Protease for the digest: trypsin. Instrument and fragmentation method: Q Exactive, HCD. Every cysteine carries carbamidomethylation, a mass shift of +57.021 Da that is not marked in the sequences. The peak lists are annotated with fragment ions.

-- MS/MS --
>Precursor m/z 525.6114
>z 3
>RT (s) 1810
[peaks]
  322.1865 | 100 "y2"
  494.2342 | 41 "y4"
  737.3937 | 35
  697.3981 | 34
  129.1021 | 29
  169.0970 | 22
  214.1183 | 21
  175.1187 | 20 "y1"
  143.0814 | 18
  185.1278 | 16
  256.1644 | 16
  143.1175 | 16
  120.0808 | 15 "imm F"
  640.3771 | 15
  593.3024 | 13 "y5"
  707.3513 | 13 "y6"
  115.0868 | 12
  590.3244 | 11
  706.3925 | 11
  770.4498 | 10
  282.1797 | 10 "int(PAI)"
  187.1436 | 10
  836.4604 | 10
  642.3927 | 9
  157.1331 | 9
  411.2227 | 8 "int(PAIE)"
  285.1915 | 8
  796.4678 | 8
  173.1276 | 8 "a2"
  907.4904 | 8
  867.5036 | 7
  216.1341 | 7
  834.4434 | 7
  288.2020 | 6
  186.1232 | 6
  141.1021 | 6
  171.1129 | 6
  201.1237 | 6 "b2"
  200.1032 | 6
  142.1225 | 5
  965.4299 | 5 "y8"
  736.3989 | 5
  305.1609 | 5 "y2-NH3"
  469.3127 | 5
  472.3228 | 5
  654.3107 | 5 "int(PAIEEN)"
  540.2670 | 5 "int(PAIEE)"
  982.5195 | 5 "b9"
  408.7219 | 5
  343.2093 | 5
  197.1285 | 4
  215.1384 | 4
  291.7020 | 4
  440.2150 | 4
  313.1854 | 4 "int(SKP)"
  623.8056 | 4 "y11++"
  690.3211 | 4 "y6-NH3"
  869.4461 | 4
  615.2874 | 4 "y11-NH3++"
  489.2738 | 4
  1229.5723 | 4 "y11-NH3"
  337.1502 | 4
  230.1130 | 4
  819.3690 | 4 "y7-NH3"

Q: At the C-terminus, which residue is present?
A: That is arginine (R).

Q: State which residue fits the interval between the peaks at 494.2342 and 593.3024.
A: The gap amounts to 99.0682; the matching residue is valine (V) at residue mass 99.0684.

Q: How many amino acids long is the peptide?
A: A total of 14 residues.

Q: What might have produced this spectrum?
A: ISKPAIEENVGDFR
Match probability: 0.99

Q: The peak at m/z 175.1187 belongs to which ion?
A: The annotation at m/z 175.1187 is y1, which stands for the last residue (R), charge 1+.

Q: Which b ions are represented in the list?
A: b2 and b9.